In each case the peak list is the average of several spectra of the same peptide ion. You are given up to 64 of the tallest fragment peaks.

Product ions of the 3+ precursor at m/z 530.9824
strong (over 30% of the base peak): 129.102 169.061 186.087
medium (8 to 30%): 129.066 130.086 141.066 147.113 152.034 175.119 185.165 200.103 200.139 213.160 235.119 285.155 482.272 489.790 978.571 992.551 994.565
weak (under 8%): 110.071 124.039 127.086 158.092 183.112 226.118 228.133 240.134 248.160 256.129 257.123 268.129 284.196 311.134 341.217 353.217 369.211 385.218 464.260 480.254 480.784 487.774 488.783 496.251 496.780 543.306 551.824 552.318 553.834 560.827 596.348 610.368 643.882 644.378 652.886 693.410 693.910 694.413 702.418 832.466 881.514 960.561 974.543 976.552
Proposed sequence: GQVL(+15.99)AKPGTIKPHTK (confidence 0.99)
PTMs: oxidation on L4 | Theoretical neutral mass: 1589.9253 Da | Matched intensity: 64% | Order not shown by the fragments: G1-Q2, L4-A5, G8-I10
Fragment annotation: 110.071 [imm(H)], 129.102 [y1-H2O], 130.086 [y1-NH3], 147.113 [y1], 158.092 [a2], 169.061 [b2-NH3], 186.087 [b2], 200.139 [internal-AK], 228.133 [internal-QV], 235.119 [internal-PH], 248.160 [y2], 256.129 [internal-PGT], 268.129 [b3-NH3], 285.155 [b3], 369.211 [internal-PGTI], 385.218 [y3], 464.260 [y4-H2O], 480.784 [y9-H2O^2+], 482.272 [y4], 489.790 [y9^2+], 553.834 [y10^2+], 610.368 [y5], 881.514 [y8], 960.561 [y9-H2O], 978.571 [y9]

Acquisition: Taxon: Escherichia coli. Fragmentation type: HCD.